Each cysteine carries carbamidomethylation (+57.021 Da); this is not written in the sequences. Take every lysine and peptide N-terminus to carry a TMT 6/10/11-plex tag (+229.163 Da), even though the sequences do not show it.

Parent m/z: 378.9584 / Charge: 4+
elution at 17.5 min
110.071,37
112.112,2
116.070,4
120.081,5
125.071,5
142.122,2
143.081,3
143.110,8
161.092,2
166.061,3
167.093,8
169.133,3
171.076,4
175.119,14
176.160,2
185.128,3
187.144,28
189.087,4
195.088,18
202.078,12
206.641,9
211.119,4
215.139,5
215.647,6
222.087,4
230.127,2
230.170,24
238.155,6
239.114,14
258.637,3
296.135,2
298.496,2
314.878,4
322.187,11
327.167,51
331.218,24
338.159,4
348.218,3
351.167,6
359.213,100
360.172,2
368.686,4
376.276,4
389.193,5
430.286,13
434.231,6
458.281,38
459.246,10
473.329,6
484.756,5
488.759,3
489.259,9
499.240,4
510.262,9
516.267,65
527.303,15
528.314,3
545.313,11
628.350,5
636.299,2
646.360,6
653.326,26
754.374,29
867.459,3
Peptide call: EVSTITHGHFR
Confidence: almost certain, 99%
Modifications: only the fixed ones
Elemental formula: C64[13C]4H106N19[15N]O19
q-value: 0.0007
Measured neutral mass: 1511.804 Da
Marked peaks: H immonium 110.071, F immonium 120.081, internal ST-28 161.092, internal HG-28 167.093, internal ST-18 171.076, y(1) 175.119, internal TI-28 187.144, internal ST 189.087, internal HG 195.088, internal TH-28 211.119, internal TI 215.139, y(3)(2+) 230.127, cleaved tag 230.170, internal TH 239.114, y(4)(2+) 258.637, internal THG 296.135, y(2) 322.187, y(5)(2+) 327.167, a(1) 331.218, b(1) 359.213, y(6)-18(2+) 368.686, a(2) 430.286, y(7)(2+) 434.231, b(2) 458.281, y(3) 459.246, y(8)(2+) 484.756, y(4)-17 499.240, y(4) 516.267, b(3)-18 527.303, b(3) 545.313, b(4)-18 628.350, y(5)-17 636.299, b(4) 646.360, y(5) 653.326, y(6) 754.374, y(7) 867.459

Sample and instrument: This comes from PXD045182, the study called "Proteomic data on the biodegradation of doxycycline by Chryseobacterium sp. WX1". The sample analysed here came from Chryseobacterium sp. P567. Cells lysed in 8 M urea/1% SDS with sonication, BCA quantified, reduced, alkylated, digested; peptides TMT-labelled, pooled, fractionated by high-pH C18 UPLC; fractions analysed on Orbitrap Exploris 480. The sample: strain: WX1; material: cells; time: 24 h; medium: doxycycline degradation medium. Proteolysis was carried out with trypsin. Spectra were acquired by HCD fragmentation; the instrument was Orbitrap Exploris 480.